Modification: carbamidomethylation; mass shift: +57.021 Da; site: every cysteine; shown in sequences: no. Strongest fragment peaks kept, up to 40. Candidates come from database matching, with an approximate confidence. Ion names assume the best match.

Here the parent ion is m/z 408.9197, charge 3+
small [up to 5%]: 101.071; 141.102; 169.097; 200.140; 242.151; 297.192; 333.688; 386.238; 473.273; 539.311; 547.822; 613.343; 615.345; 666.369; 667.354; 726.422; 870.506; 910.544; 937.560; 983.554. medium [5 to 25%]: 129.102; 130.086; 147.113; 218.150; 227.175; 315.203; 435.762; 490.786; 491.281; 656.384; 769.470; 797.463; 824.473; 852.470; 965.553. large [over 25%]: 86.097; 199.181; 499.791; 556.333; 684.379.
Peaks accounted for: y1 = 147.113 | y2 = 218.150 | y3 = 315.203 | y4 = 386.238 | y5 = 473.273 | y7 = 615.345 | y9 2+ = 435.762 | y10 2+ = 499.791 | y11 2+ = 556.333 | b2 = 227.175 | b9 = 910.544 | y1-H2O = 129.102 | y1-NH3 = 130.086 | y2-H2O = 200.140 | y10-H2O 2+ = 490.786 | y10-NH3 2+ = 491.281 | y11-NH3 2+ = 547.822 | b5-NH3 2+ = 297.192 | a2 = 199.181 | int. AP-CO = 141.102 | int. AP = 169.097 | int. LQ = 242.151 | L/I immonium = 86.097 | Q immonium = 101.071
Leading candidate: ILQVRAASAPAK [very strong]
PTMs: none
Monoisotopic mass: 1223.7350 Da
Precursor mass error: +1.8 ppm
Bonds covered: 9 of 11
Organism: Homo sapiens
Precursor neutral mass: 1223.737 Da
Order not shown by the fragments: V4-R5

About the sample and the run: The sample was sourced from Homo sapiens. Sample conditions: strain: U2OS; treatment: untreated; time: 0 h; extract: His10-SUMO-2 conjugate purification (denaturing). Peptides were produced with trypsin as the protease. MS/MS fragmentation: HCD.